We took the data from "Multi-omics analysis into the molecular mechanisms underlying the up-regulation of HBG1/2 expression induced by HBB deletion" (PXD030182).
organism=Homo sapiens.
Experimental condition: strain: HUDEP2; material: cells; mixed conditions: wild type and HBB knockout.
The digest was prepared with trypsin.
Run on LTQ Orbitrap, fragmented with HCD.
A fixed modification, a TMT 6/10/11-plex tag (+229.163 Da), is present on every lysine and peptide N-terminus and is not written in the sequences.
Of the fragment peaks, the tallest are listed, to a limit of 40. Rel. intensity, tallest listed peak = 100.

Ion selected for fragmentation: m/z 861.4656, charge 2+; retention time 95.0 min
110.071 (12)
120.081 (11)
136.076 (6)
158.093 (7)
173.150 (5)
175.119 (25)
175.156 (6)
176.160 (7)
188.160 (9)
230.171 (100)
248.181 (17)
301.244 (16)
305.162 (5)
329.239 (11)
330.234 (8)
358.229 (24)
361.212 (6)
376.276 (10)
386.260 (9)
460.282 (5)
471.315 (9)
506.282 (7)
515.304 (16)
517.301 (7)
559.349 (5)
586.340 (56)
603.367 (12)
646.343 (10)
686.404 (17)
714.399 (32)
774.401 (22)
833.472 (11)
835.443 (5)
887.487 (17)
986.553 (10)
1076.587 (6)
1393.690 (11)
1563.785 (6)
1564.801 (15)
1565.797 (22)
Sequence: VGMEQLVQNATFR
Chance of being right: 99%
Calculated mass: 1720.9133 Da
Mass error: +1.9 ppm
Share of listed intensity explained: 45%
Residues the ladder does not order: Q8-F12
Fragment ions: immonium F (120.081) | y(1)-NH3 (158.093) | y(1) (175.119) | cleaved tag (230.171) | a(1) (301.244) | y(2)-NH3 (305.162) | b(1) (329.239) | b(2) (386.260) | b(3) (517.301) | b(4) (646.343) | b(5) (774.401) | y(7) (835.443) | b(6) (887.487) | b(7) (986.553) | y(9) (1076.587) | y(12) (1393.690)